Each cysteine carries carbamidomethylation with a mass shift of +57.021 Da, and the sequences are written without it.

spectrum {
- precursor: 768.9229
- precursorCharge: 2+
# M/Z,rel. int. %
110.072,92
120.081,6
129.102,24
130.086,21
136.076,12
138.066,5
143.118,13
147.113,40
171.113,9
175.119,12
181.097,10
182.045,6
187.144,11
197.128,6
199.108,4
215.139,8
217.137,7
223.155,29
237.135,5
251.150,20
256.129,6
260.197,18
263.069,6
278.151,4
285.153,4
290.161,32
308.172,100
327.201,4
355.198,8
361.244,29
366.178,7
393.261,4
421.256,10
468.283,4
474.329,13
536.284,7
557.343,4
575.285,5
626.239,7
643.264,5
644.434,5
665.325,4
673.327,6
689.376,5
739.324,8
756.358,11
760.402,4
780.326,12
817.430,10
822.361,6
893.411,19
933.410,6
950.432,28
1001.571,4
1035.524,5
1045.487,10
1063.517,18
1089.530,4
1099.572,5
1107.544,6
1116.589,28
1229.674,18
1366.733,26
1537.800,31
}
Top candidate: AVHIDENNGLITIK
Confidence: 0.99
Runners-up: nothing close
Modified residues: none; Mass error: +0.3 ppm; Neutral mass: 1535.831 Da
Annotated peaks: 308.17 [b(3)], 110.07 [immonium H], 147.11 [y(1)], 290.16 [b(3)-18], 361.24 [y(3)], 223.16 [internal-HI-28], 950.43 [b(9)], 1116.59 [y(10)], 1366.73 [y(12)], 129.10 [y(1)-18], 130.09 [y(1)-17], 251.15 [internal-HI], 893.41 [b(8)], 1063.52 [b(10)], 1229.67 [y(11)], 260.20 [y(2)], 143.12 [a(2)], 474.33 [y(4)], 187.14 [internal-IT-28], 421.26 [b(4)], 171.11 [b(2)], 215.14 [internal-IT], 536.28 [b(5)], 366.18 [internal-HID], 197.13 [internal-IT-18], 933.41 [b(9)-17], 1035.52 [a(10)], 1099.57 [y(10)-17], 644.43 [y(6)], 237.14 [internal-VH], 393.26 [a(4)], 1001.57 [y(9)], 760.40 [prec-17(2+)], 665.33 [b(6)], 285.15 [internal-NGL]

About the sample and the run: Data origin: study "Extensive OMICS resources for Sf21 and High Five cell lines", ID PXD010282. Species in the dataset: Spodoptera frugiperda and Trichoplusia ni. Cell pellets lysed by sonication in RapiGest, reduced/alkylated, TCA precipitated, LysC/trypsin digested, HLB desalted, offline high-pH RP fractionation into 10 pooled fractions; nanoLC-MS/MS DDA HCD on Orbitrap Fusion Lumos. Recorded for this sample: strain: Sf21; material: cells; extract: tryptic peptides, high pH reversed-phase prefractionated; method: MaxQuant Andromeda peak list, HCD FTMS. Digestion was done with trypsin. Multiply charged fragments may be listed at their singly charged m/z, since the data were charge-deconvoluted.